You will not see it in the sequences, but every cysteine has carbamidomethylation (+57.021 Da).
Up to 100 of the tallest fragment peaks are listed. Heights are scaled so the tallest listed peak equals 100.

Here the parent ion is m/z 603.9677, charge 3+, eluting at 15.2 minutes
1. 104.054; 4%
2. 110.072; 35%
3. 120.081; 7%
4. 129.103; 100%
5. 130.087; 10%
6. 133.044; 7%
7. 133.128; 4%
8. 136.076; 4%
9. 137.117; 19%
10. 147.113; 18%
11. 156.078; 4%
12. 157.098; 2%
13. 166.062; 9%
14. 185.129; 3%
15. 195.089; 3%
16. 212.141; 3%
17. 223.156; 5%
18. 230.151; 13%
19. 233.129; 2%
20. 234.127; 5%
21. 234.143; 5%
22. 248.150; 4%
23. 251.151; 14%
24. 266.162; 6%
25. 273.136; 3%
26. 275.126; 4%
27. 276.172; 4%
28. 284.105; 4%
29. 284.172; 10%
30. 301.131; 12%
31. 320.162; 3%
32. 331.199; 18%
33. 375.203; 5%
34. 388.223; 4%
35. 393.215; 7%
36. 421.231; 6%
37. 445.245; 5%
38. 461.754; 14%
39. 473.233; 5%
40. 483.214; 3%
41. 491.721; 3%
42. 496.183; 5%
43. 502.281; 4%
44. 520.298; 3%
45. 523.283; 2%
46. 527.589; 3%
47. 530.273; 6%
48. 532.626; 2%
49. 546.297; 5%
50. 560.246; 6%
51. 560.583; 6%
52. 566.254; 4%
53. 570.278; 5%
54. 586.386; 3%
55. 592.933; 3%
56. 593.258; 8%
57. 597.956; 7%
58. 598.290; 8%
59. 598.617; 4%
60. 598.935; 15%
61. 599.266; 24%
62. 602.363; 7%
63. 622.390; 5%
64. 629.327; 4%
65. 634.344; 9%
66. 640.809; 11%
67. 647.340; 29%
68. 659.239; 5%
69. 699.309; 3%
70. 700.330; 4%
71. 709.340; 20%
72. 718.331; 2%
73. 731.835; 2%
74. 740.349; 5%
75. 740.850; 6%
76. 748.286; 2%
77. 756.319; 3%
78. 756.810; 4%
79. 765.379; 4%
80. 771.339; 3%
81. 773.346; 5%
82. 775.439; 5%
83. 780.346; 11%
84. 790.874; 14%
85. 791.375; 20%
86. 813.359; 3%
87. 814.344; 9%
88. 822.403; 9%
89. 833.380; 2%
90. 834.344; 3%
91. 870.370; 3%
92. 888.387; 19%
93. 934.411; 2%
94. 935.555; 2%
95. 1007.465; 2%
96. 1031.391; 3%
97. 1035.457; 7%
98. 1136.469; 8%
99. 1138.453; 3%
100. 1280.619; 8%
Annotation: 147.11 [y1]; 234.14 [y2]; 331.20 [y3]; 445.25 [y4]; 546.30 [y5]; 647.34 [y6]; 775.44 [y7]; 388.22 [y7++]; 461.75 [y8++]; 1280.62 [y12]; 640.81 [y12++]; 709.34 [y13++]; 473.23 [y13+++]; 790.87 [y14++]; 527.59 [y14+++]; 230.15 [b2]; 393.22 [b3]; 530.27 [b4]; 888.39 [b8]; 1035.46 [b9]; 740.35 [b13++]; 129.10 [y1-H2O]; 130.09 [y1-NH3]; 157.10 [y3-H2O++]; 629.33 [y6-H2O]; 700.33 [y13-H2O++]; 212.14 [b2-H2O]; 375.20 [b3-H2O]; 870.37 [b8-H2O]; 731.84 [b13-NH3++]; 502.28 [a4]; 1007.47 [a9]; 597.96 [precursor-H2O+++]; 598.29 [precursor-NH3+++]; 195.09 [int(HG)]; 273.14 [int(YH-CO)]; 276.17 [int(FK)]; 301.13 [int(YH)]; 110.07 [imm. H]; 120.08 [imm. F]; 136.08 [imm. Y]; 740.85 [b13++ 13C]; 791.38 [y14++ 13C]
Sequences that fit:
1. TKYHGGEDFKTTNPSK (prob. 99%)
Modifications: none
Molecular formula: C79H120N22O27
Calculated mass: 1808.8693 Da
Mass error: +6.6 ppm
Share of listed intensity explained: 60%
Protein match: Claudin-10 (CLDN10, P78369)
Order not fixed by the main ion series: T1-K2, G5-D8
Probably mixed in: QGLKCEDCGMNVHHK (3+, m/z 604.94): 284.17 [y2]; 421.23 [y3]; 520.30 [y4]; 634.34 [y5]; 822.40 [y7]

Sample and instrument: In terms of species, the sample is from Homo sapiens. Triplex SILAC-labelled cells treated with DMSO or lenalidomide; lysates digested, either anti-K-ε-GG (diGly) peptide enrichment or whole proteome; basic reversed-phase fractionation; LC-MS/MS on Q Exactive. Sample details: extract: whole proteome; method: triplex SILAC (light/medium/heavy), basic reversed-phase fractionation, Q Exactive; silac mix: light DMSO, medium lenalidomide 1 uM, heavy lenalidomide 10 uM; fraction: 13. Proteins were proteolysed with trypsin. Fragmentation | HCD.